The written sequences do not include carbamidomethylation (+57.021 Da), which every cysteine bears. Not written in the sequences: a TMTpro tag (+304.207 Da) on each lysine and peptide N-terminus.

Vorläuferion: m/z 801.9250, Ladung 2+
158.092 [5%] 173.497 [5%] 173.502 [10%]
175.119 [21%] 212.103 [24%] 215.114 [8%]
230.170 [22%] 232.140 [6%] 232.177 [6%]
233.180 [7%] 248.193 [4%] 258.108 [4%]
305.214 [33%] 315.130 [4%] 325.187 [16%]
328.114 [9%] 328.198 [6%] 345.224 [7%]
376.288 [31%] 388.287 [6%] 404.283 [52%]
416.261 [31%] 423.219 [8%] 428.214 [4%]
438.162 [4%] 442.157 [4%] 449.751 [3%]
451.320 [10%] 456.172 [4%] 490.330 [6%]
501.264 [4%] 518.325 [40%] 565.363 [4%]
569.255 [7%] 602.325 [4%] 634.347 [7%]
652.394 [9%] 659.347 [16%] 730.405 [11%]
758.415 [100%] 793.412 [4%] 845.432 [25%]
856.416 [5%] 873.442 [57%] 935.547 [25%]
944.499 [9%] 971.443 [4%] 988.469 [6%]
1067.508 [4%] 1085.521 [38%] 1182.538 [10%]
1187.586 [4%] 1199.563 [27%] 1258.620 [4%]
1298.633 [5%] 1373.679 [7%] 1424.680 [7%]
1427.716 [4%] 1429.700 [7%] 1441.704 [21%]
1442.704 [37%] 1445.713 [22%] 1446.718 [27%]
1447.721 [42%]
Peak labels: 758.415 y8, 873.442 y9, 404.283 b1, 518.325 b2, 1085.521 y11, 305.214 whole tag, 376.288 a1, 416.261 y4, 1199.563 y12, 845.432 b5, 212.103 internal-NP, 175.119 y1, 659.347 y7, 730.405 b4, 1182.538 y12-NH3, 328.114 internal-PDD, 944.499 b6, 215.114 y2-NH3, 345.224 y3, 232.140 y2, 328.198 y3-NH3, 490.330 a2, 988.469 y10, 158.092 y1-NH3, 856.416 y9-NH3, 315.130 internal-GGEA, 971.443 y10-NH3, 258.108 internal-GEA, 442.157 internal-NPDD, 1187.586 b9, 1258.620 b10, 1067.508 y11-H2O, 793.412 p-NH3++, 602.325 y6
Sequences that fit: {"VNPDDVGGEALGR": "99%"}
Modifications: only the fixed ones
Molecular formula: C61[13C]7H112N18[15N]2O24
Calculated mass: 1601.8334 Da
Error: +1.3 ppm
Matched intensity: 64%
Backbone bonds with an ion: 11 of 12
Stretches of unproven order: G8-E9

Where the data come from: Taxonomy: Rattus norvegicus. Recorded for this sample: material: whole brain. Digestion: trypsin. Data were collected with HCD fragmentation on Orbitrap Fusion.